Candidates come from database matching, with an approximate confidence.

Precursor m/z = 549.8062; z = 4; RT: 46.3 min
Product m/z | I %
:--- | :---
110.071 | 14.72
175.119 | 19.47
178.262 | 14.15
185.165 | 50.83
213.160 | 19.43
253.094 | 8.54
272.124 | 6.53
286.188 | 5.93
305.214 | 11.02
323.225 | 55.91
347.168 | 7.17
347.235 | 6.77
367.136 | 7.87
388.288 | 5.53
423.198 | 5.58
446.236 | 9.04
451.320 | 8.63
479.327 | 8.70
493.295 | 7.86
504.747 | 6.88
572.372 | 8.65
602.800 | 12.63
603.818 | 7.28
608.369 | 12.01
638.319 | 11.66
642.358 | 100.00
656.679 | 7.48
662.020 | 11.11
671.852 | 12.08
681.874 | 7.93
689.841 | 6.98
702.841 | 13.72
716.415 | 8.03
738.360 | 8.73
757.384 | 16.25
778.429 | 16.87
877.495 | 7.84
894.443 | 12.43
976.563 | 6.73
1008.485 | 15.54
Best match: (tmtpro)-LVTSIGDVVNHDPVVGDR (prob. 99%)
PTMs: a TMTpro tag on the N-terminus
Molecular formula: C89[13C]7H159N25[15N]2O31
Share of listed intensity explained: 41%
Backbone bonds with an ion: 9 of 17
Stretches of unproven order: L1-I5, G6-D7, P13-V14, G16-D17
Fragment assignments: 642.358 -> y6; 175.119 -> y1; 757.384 -> y7; 1008.485 -> y9; 110.071 -> immonium H; 894.443 -> y8; 305.214 -> intact tag; 446.236 -> y4; 367.136 -> int(NHD); 603.818 -> y11 2+; 347.168 -> y3; 689.841 -> y13 2+; 504.747 -> y9 2+; 272.124 -> int(GDV)

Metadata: In terms of species, the sample is from Mus musculus. Recorded for this sample: material: heart. Proteolytic enzyme: trypsin. MS instrument: Orbitrap Fusion Lumos | fragmentation: HCD.